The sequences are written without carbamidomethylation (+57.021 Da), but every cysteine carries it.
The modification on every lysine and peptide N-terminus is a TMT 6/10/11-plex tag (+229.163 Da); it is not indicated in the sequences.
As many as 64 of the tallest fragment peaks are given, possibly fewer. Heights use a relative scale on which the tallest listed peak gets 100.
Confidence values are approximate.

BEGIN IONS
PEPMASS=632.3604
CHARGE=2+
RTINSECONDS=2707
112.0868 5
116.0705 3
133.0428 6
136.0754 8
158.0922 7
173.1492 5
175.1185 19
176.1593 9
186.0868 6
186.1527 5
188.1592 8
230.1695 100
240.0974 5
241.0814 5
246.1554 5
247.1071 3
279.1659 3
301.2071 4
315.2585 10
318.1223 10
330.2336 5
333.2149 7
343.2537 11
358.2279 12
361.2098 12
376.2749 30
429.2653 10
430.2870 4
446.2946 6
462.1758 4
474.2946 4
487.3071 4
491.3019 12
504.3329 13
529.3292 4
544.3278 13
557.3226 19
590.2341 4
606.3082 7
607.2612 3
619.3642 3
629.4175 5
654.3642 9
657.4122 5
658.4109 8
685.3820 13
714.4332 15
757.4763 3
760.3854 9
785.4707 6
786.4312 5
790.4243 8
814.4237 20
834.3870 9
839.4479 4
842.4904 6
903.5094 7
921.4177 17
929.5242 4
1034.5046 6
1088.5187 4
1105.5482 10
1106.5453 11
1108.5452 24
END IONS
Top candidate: MIGNDQK
Confidence: very high
Runners-up: nothing close
Mods: only the fixed ones; Formula: C48[13C]8H96N12[15N]2O16S; Theoretical neutral mass: 1262.7059 Da; Precursor error: +0.3 ppm; Explained intensity: 33%; Protein's organism: Drosophila melanogaster; Neutral mass: 1262.706 Da; Residues whose order the peaks leave open: G3-N4
Marked peaks: 376.27 [y1 +K] | 504.33 [y2 +Q] | 619.36 [y3 +D] | 790.42 [y5 +GN] | 903.51 [y6 +I] | 361.21 [b1 +M] | 474.29 [b2 +I] | 760.39 [b5 +GND] | 487.31 [y2-NH3] | 333.21 [a1] | 446.29 [a2] | 230.17 [cleaved tag]

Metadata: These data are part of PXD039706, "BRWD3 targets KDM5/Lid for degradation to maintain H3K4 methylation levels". The sample material stems from Drosophila melanogaster. Sample conditions: material: embryos; time: 18-24 h after egg laying; extract: anti-HA immunoprecipitation; mixed conditions: BRWD3-HA IP and Oregon-R control IP, 3 replicates each. Protease for the digest: trypsin. Recorded with HCD fragmentation (instrument: Orbitrap Fusion).